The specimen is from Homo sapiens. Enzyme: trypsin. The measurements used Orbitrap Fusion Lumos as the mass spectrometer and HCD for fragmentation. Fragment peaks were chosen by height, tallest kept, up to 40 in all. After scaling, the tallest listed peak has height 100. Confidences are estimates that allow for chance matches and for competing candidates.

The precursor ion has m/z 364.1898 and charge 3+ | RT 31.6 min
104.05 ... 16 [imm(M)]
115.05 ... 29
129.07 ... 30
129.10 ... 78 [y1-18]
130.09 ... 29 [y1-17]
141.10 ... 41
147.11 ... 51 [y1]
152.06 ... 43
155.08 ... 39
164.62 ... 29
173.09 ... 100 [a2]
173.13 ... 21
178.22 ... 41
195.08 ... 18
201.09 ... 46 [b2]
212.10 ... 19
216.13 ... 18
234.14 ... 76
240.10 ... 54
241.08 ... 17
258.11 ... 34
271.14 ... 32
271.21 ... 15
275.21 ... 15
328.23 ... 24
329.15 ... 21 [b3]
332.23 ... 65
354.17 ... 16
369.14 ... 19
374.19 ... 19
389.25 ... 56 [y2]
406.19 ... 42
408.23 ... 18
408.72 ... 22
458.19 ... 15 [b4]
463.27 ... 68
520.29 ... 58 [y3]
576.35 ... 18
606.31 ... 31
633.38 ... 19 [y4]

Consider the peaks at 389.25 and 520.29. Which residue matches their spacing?
The step is 131.04; methionine (M) has residue mass 131.04 and matches it.

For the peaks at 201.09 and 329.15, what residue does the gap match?
Spacing 128.06 -> glutamine (Q), residue mass 128.06.

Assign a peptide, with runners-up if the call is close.
AEQEIMK[GG]K (99%)

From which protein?
Insulin-like growth factor 2 mRNA-binding protein 1 (IGF2BP1, Q9NZI8), residues 339 to 346.

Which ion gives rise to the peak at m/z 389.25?
The peak at m/z 389.25 is the ion y2, which here means the last 2 residues (KK), charge 1+.